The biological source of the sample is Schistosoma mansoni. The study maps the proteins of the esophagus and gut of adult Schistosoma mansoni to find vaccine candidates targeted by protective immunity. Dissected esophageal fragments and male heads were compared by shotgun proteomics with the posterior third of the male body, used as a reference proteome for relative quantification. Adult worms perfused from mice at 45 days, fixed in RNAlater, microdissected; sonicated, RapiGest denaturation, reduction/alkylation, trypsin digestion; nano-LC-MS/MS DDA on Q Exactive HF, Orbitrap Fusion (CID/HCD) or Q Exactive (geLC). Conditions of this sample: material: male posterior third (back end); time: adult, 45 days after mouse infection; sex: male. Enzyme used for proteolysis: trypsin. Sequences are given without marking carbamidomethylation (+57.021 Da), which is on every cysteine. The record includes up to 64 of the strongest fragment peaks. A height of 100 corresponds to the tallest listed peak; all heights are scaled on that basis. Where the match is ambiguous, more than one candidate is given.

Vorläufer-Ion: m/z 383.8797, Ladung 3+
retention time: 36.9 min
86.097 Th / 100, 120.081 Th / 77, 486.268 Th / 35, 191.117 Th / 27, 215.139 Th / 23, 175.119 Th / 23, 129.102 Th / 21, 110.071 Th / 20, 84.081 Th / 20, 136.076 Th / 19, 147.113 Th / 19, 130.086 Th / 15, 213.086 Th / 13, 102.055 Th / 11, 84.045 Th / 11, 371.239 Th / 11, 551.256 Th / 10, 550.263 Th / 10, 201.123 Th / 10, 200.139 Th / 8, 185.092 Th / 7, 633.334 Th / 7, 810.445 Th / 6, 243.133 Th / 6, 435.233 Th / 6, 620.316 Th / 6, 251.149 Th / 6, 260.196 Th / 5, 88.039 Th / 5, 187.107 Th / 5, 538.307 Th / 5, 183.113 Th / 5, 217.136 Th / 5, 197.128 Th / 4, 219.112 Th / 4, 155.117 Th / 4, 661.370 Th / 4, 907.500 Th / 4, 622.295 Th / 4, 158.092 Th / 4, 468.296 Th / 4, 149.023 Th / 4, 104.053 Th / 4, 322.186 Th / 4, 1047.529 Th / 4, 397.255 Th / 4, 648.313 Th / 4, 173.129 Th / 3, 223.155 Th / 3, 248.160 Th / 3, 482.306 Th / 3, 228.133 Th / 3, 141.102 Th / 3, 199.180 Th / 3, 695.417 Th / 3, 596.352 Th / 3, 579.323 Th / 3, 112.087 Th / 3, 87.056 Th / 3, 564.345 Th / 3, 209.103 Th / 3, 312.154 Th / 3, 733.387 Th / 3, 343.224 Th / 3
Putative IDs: {"LEPDVQAHIK": "99%"}
PTMs: none
Molecular formula: C51H84N14O16
Mass error: -1.5 ppm
Neutral mass: 1148.617 Da
Order not fixed by the main ion series: L1-E2
Peak labels: 84.045 = E-H2O immonium, 84.081 = K-NH3 immonium, 86.097 = L/I immonium, 88.039 = D immonium, 102.055 = E immonium, 110.071 = H immonium, 129.102 = y1-H2O, 130.086 = y1-NH3, 147.113 = y1, 215.139 = a2, 243.133 = b2, 260.196 = y2, 312.154 = int PDV, 322.186 = int AHI, 397.255 = y3, 468.296 = y4, 579.323 = y5-NH3, 596.352 = y5, 648.313 = int PDVQAH, 695.417 = y6, 810.445 = y7, 907.500 = y8